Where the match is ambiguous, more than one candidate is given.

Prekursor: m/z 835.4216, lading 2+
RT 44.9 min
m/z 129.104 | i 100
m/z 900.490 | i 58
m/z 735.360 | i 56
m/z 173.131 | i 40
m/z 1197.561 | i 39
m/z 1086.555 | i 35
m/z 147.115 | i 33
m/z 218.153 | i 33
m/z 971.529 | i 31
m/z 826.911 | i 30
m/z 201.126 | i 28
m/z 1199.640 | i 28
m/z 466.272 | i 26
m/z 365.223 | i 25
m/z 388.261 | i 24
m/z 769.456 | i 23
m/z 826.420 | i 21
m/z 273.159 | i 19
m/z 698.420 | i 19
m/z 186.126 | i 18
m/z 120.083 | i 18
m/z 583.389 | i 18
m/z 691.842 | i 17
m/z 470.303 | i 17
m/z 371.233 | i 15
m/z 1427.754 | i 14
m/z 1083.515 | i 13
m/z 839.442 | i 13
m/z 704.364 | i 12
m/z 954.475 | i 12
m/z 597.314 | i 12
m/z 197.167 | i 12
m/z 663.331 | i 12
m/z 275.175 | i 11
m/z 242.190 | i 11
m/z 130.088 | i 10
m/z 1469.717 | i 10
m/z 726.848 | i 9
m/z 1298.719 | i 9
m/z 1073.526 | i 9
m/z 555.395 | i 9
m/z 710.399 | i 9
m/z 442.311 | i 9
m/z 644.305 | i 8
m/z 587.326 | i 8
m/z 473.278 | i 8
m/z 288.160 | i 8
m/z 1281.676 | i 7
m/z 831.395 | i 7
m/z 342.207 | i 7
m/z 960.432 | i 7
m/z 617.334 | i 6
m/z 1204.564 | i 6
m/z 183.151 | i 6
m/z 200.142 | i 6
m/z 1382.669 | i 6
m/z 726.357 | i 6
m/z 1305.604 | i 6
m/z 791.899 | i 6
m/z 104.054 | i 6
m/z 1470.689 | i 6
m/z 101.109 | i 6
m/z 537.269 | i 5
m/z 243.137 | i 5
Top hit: SLSGKNEDELMTFAK
Assignment confidence: very high
Modified residues: none
Calculated monoisotopic mass: 1668.8029 Da
Matched intensity: 65%
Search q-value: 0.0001
Species: Carnobacterium maltaromaticum
Measured neutral mass: 1668.829 Da
Order taken from the database: none
Explained peaks:
m/z 129.104 | i 100 | ion y1-H2O
m/z 900.490 | i 58 | ion ?
m/z 735.360 | i 56 | ion y13++
m/z 173.131 | i 40 | ion a2
m/z 1197.561 | i 39 | ion y10
m/z 1086.555 | i 35 | ion ?
m/z 147.115 | i 33 | ion y1
m/z 218.153 | i 33 | ion y2
m/z 971.529 | i 31 | ion ?
m/z 826.911 | i 30 | ion precursor-NH3++
m/z 201.126 | i 28 | ion b2
m/z 1199.640 | i 28 | ion ?
m/z 466.272 | i 26 | ion y4
m/z 365.223 | i 25 | ion y3
m/z 388.261 | i 24 | ion ?
m/z 769.456 | i 23 | ion ?
m/z 826.420 | i 21 | ion precursor-H2O++
m/z 273.159 | i 19 | ion int SGK
m/z 698.420 | i 19 | ion ?
m/z 186.126 | i 18 | ion int GK
m/z 120.083 | i 18 | ion immonium F
m/z 583.389 | i 18 | ion ?
m/z 691.842 | i 17 | ion y12++
m/z 470.303 | i 17 | ion ?
m/z 371.233 | i 15 | ion ?
m/z 1427.754 | i 14 | ion ?
m/z 1083.515 | i 13 | ion y9
m/z 839.442 | i 13 | ion y7
m/z 704.364 | i 12 | ion ?
m/z 954.475 | i 12 | ion y8
m/z 597.314 | i 12 | ion y5
m/z 197.167 | i 12 | ion ?
m/z 663.331 | i 12 | ion y11++
m/z 275.175 | i 11 | ion ?
m/z 242.190 | i 11 | ion ?
m/z 130.088 | i 10 | ion y1-NH3
m/z 1469.717 | i 10 | ion y13
m/z 726.848 | i 9 | ion b13++
m/z 1298.719 | i 9 | ion ?
m/z 1073.526 | i 9 | ion b10
m/z 555.395 | i 9 | ion ?
m/z 710.399 | i 9 | ion y6
m/z 442.311 | i 9 | ion ?
m/z 644.305 | i 8 | ion b12-H2O++
m/z 587.326 | i 8 | ion b6
m/z 473.278 | i 8 | ion b5
m/z 288.160 | i 8 | ion b3
m/z 1281.676 | i 7 | ion ?
m/z 831.395 | i 7 | ion b8
m/z 342.207 | i 7 | ion ?
m/z 960.432 | i 7 | ion b9
m/z 617.334 | i 6 | ion ?
m/z 1204.564 | i 6 | ion b11
m/z 183.151 | i 6 | ion ?
m/z 200.142 | i 6 | ion y2-H2O
m/z 1382.669 | i 6 | ion y12
m/z 726.357 | i 6 | ion y13-H2O++
m/z 1305.604 | i 6 | ion b12
m/z 791.899 | i 6 | ion y14++
m/z 104.054 | i 6 | ion immonium M
m/z 1470.689 | i 6 | ion ?
m/z 101.109 | i 6 | ion immonium K
m/z 537.269 | i 5 | ion b10++
m/z 243.137 | i 5 | ion int EL
Probably co-isolated: KIEVLDAPVSGGDLGAK, 2+, precursor 834.97. Ions: b2 at 242.190, y3 at 275.175, b3 at 371.233, y4 at 388.261, b4 at 470.303, b5 at 583.389, y7 at 617.334, b6 at 698.420, y8 at 704.364, b7 at 769.456, y10 at 900.490, y11 at 971.529, y12 at 1086.555, y13 at 1199.640, b13 at 1281.676, y14 at 1298.719, y15 at 1427.754

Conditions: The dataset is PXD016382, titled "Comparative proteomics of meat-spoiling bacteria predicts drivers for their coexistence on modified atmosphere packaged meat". Experimental condition: material: bacterial cells; medium: meat simulation medium; time: exponential growth phase. The protein sample was treated with trypsin for digestion. Instrument and fragmentation method: Q Exactive HF-X, HCD.